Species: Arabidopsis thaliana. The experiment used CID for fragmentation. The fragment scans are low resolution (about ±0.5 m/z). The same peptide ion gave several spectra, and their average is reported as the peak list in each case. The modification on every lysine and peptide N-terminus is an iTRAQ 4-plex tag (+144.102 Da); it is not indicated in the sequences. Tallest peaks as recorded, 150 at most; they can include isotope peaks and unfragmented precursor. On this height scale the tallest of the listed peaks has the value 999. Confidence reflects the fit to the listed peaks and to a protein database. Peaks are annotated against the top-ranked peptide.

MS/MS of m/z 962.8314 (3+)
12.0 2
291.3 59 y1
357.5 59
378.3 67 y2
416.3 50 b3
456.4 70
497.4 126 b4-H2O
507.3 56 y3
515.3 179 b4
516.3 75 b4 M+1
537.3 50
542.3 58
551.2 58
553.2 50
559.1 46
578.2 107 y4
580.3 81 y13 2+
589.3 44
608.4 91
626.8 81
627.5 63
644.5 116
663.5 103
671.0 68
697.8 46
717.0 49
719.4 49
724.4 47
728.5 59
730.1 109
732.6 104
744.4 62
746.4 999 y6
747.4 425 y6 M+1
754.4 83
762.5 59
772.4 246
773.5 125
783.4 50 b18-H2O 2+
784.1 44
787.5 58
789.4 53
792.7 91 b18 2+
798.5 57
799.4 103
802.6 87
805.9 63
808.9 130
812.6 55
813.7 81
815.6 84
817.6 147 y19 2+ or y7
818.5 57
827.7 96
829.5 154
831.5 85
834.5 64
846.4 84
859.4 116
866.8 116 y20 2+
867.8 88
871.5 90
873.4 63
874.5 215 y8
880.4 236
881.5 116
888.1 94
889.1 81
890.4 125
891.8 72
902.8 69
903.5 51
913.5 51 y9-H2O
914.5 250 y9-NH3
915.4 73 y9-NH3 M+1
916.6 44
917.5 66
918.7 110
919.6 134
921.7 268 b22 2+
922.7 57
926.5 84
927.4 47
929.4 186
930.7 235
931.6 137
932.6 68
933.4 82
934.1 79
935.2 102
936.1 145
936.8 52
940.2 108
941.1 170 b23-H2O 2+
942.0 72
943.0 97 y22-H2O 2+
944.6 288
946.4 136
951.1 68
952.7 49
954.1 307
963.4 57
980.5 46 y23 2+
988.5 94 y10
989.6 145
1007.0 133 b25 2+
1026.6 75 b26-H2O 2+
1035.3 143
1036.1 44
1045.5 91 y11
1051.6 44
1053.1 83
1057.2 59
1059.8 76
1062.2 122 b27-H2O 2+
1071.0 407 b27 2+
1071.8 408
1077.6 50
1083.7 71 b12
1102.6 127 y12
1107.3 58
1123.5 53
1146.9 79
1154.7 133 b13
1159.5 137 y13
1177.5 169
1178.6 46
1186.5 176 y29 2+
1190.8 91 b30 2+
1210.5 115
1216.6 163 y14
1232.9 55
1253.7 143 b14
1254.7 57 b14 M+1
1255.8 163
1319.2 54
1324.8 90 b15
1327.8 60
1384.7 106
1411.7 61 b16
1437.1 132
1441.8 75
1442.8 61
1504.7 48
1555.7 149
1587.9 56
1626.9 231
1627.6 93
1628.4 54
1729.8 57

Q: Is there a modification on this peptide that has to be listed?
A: No modifications to list.

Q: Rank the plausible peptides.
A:
1. LASVPSGGGGGVAVASATSGGGGGGGAPAAESK - 99%

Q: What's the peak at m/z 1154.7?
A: The annotation at m/z 1154.7 is b13, which stands for the first 13 residues (LASVPSGGGGGVA), charge 1+.